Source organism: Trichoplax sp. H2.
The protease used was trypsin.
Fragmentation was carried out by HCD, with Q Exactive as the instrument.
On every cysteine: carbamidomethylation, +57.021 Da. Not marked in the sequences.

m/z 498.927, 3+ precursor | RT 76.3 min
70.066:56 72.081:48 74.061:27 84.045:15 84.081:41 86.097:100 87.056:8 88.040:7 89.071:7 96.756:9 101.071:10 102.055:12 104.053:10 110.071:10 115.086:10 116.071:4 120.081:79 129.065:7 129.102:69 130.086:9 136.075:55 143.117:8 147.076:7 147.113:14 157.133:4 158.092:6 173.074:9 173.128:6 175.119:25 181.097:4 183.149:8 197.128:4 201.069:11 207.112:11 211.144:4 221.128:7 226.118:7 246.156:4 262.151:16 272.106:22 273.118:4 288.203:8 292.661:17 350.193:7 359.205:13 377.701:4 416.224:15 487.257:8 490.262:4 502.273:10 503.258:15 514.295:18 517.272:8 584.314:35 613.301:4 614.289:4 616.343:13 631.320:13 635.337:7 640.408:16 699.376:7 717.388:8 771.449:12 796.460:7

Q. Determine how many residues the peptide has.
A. 14 residues in total.

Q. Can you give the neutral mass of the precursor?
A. A neutral mass of 1493.759 Da follows from (m/z − 1.00728) × 3.

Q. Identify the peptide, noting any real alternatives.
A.
1) RSGTTLTFNTGPSR (secure, 99%)

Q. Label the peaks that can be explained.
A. [(70.066, "Imm-P"), (74.061, "Imm-T"), (86.097, "Imm-L/I"), (87.056, "Imm-N"), (120.081, "Imm-F"), (158.092, "y1-NH3"), (175.119, "y1"), (262.151, "y2"), (273.118, "internal NTG"), (350.193, "b7-H2O(2+)"), (359.205, "y3"), (416.224, "y4"), (503.258, "b5"), (517.272, "y5"), (613.301, "y6-H2O"), (614.289, "y6-NH3"), (616.343, "b6"), (631.320, "y6"), (699.376, "b7-H2O"), (717.388, "b7")]

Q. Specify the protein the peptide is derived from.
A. MAM domain-containing protein (TRIADDRAFT_59475, B3S5U1, Trichoplax adhaerens), residues 1298 to 1311.

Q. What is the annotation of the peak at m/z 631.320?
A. The peak at m/z 631.320 is assigned to y6, which represents the last 6 residues (NTGPSR), charge 1+.

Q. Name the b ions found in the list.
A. b5, b6 and b7.

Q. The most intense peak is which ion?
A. The ion Imm-L/I gives the peak at m/z 86.097; it corresponds to the immonium ion of leucine or isoleucine.